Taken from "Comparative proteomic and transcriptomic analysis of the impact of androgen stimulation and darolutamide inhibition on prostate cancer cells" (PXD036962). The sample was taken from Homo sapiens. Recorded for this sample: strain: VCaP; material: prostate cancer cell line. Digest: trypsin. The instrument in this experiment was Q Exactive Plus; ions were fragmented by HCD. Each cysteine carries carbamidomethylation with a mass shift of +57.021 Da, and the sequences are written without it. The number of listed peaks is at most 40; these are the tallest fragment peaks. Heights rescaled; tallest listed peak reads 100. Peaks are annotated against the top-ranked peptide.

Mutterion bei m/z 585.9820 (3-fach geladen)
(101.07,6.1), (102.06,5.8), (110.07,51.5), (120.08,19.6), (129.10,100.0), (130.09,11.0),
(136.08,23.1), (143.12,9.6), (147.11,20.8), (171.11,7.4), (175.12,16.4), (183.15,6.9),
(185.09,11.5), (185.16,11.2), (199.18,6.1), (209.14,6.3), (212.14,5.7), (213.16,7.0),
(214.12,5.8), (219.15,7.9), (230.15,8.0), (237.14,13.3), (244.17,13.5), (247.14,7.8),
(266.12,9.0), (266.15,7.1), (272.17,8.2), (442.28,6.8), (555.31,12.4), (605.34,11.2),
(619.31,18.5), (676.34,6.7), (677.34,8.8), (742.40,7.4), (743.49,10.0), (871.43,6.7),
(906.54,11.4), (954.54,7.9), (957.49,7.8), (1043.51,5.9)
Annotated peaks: [(129.10, "y1-H2O"), (110.07, "imm(H)"), (147.11, "y1"), (619.31, "y5"), (555.31, "y5-CH4SO"), (130.09, "y1-NH3"), (230.15, "b2"), (1043.51, "y9"), (212.14, "b2-H2O")]
Top candidate: KTPSVSLTSVHPDLM(ox)K (0.90)
Mods: oxidation on M15
Molecular formula: C76H130N20O25S
Calculated monoisotopic mass: 1754.9237 Da
Mass error: +0.3 ppm
Share of listed intensity explained: 44%
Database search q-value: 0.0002
Protein's organism: Homo sapiens
Observed mass: 1754.924 Da
Residues the ladder does not order: K1-T2, P3-L7, T8-H11, P12-M15